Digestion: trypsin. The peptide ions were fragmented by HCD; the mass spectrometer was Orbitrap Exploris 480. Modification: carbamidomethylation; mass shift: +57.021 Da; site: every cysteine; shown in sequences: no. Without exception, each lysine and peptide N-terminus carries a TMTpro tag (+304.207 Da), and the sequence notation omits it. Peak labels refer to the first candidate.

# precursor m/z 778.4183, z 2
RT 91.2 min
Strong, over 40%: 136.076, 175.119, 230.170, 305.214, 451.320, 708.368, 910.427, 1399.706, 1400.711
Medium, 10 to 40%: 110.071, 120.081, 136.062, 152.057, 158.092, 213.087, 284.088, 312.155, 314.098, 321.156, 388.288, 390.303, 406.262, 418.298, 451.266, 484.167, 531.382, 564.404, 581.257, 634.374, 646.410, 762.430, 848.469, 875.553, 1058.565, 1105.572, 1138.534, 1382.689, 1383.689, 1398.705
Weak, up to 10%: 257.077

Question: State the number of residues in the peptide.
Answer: Length: 10 residues.

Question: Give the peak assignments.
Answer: [(175.12, "y1"), (451.27, "y3"), (708.37, "y5"), (910.43, "y7"), (1138.53, "y9"), (418.30, "b1"), (531.38, "b2"), (646.41, "b3"), (848.47, "b5"), (1105.57, "b7"), (158.09, "y1-NH3"), (321.16, "y2-NH3"), (390.30, "a1"), (136.08, "imm(Y)"), (305.21, "intact tag")]

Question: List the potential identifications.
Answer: {"LLDSDQELYR": "99%"}

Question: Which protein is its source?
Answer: Beta-adrenergic receptor kinase 1 (GRK2, P25098), residues 498 to 507.

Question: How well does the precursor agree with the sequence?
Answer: The error is +0.4 ppm, given a calculated m/z of 778.4180.

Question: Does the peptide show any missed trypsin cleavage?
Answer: No missed sites.